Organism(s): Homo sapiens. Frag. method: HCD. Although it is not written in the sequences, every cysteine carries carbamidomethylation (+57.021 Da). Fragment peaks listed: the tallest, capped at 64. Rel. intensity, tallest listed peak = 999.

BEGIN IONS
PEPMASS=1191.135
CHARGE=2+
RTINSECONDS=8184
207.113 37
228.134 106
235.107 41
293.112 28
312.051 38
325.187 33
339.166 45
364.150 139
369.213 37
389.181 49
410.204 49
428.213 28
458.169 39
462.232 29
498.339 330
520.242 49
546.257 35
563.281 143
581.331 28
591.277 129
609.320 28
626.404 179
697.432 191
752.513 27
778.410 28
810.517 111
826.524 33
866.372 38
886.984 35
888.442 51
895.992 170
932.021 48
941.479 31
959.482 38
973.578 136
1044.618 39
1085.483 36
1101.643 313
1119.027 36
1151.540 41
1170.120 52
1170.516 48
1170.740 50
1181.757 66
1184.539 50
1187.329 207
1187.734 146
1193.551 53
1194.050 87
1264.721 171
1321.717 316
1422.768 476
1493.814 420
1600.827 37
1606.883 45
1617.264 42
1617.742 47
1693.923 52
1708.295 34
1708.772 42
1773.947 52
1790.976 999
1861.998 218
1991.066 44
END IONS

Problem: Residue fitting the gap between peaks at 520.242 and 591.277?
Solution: For a gap of 71.035, the match is alanine (A), with residue mass 71.037.

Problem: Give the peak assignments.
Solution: y4 498.339, y5 626.404, y6 697.432, y7 810.517, y8 973.578, y9 1044.618, y10 1101.643, y11 1264.721, y12 1321.717, y13 1422.768, y14 1493.814, y15 1606.883, y16 1693.923, y17 1790.976, y17(2+) 895.992, y18 1861.998, y19 1991.066, b3 228.134, b5 520.242, b6 591.277, b9 888.442, b10 959.482, y17-17 1773.947, y17-18(2+) 886.984, b10-18 941.479, a6 563.281, AY-28 internal 207.113, AY internal 235.107, YE internal 293.112, AYE internal 364.150, APSL internal 369.213

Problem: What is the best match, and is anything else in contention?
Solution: GVAYEAPSLATGYGAYLAQPLLR, 99%

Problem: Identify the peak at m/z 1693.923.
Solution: What appears at m/z 1693.923 is y16, namely the last 16 residues (SLATGYGAYLAQPLLR), charge 1+.

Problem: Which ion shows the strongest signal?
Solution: m/z 1790.976 is identified as y17, representing the last 17 residues (PSLATGYGAYLAQPLLR), charge 1+.